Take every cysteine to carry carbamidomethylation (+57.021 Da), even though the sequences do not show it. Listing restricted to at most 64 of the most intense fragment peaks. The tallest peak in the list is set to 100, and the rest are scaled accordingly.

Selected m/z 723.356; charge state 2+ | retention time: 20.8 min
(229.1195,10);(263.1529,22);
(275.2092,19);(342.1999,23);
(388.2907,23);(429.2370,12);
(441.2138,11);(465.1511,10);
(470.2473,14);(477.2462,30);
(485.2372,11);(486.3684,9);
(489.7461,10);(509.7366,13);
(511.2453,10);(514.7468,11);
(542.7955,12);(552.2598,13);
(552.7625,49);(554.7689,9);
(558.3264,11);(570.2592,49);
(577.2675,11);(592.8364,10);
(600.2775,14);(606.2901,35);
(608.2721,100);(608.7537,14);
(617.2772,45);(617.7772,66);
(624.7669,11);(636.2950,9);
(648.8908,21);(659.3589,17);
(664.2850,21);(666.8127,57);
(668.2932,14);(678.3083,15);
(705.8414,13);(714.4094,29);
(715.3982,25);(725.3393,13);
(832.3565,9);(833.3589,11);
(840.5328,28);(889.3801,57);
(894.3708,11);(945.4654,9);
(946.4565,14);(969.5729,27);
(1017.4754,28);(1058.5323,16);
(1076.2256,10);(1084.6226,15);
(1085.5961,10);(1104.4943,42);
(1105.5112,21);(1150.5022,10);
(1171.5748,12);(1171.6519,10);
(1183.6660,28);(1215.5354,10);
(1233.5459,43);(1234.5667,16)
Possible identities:
1. LVESKGFDEYMK [0.99]
Molecular formula: C65H100N14O21S
Calculated monoisotopic mass: 1444.6908 Da
Cleavages seen: 8 of 11
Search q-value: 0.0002
Precursor neutral mass: 1444.697 Da
Residues the ladder does not order: F7-D8, Y10-K12
Fragment ions: y3 at 441.2138, y4 at 570.2592, y6 at 832.3565, y7 at 889.3801, y8 at 1017.4754, y9 at 1104.4943, y9²⁺ at 552.7625, y10 at 1233.5459, y10²⁺ at 617.2772, y11²⁺ at 666.8127, b3 at 342.1999, b4 at 429.2370, y10-H2O at 1215.5354, y10-H2O²⁺ at 608.2721, y10-NH3²⁺ at 608.7537, int. VE at 229.1195, y10²⁺+i at 617.7772

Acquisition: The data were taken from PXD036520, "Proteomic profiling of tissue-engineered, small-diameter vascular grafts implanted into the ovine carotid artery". Taxonomy: Ovis aries. The digest was prepared with trypsin. Acquisition instrument: timsTOF Pro.